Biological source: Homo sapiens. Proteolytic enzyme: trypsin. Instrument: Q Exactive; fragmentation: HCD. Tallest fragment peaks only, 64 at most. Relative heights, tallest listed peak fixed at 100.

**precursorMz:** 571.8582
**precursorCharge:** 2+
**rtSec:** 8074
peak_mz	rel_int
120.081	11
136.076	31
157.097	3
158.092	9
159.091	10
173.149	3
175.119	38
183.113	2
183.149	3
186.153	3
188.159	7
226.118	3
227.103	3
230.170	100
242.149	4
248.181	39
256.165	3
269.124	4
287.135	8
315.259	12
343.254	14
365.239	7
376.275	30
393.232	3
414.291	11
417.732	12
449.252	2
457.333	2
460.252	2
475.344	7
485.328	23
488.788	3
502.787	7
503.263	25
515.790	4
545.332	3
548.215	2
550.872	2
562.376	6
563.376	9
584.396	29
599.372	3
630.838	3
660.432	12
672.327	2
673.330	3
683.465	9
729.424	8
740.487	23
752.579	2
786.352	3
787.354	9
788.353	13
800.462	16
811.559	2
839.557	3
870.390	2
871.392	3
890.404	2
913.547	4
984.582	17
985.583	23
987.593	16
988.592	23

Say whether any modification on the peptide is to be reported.
Yes, a TMT 6/10/11-plex tag on the N-terminus.

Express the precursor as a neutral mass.
With 1.00728 as the proton mass, (m/z − 1.00728) × 2 = 1141.702 Da.

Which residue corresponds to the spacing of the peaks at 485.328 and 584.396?
The observed gap, 99.068, agrees with the residue mass of valine (V), 99.068.

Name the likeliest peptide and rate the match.
(+229.16)-LAAVVGVER
Reliability: 99%

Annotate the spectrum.
175.119: y(1), 460.252: y(4), 729.424: y(7), 800.462: y(8), 343.254: b(1), 414.291: b(2), 485.328: b(3), 584.396: b(4), 683.465: b(5), 740.487: b(6), 839.557: b(7), 158.092: y(1)-NH3, 287.135: y(2)-NH3, 315.259: a(1), 457.333: a(3), 811.559: a(7), 242.149: internal AAV, 256.165: internal VVG, 230.170: tag ion

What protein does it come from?
U3 small nucleolar RNA-associated protein 25 homolog (UTP25, Q68CQ4), residues 729 to 737.

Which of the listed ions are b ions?
b1, b2, b3, b4, b5, b6 and b7.

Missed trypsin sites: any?
It has none.